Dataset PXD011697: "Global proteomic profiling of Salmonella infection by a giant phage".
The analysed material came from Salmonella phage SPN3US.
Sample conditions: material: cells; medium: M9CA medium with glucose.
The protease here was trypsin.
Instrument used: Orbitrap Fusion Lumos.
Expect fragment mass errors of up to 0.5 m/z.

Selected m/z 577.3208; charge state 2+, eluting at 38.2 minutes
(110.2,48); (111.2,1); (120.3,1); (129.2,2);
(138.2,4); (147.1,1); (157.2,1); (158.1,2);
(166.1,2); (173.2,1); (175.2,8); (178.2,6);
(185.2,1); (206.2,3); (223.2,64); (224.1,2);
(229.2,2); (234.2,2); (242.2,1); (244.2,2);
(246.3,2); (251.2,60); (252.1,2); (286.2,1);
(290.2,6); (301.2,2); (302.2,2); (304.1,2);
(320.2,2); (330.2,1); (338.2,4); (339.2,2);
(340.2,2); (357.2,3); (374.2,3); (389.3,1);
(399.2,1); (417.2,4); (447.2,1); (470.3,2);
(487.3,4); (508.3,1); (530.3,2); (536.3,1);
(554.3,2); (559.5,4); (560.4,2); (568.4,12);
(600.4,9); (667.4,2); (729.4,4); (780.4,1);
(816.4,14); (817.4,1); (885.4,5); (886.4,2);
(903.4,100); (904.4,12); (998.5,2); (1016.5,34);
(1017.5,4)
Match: HLSSEIIQAR (99%)
Molecular formula: C49H84N16O16
Mass error: +1.7 ppm
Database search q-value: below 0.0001
Ions assigned: 903.4 (y8), 223.2 (a2), 251.2 (b2), 1016.5 (y9), 816.4 (y7), 568.4 (parent-H2O++), 904.4 (y8 isotope), 600.4 (y5), 175.2 (y1), 885.4 (y8-H2O), 729.4 (y6), 487.3 (y4), 1017.5 (y9 isotope), 338.2 (b3), 374.2 (y3), 357.2 (y3-NH3), 667.4 (b6), 234.2 (b2-NH3), 554.3 (b5), 246.3 (y2), 998.5 (y9-H2O), 886.4 (y8-H2O isotope), 817.4 (y7 isotope)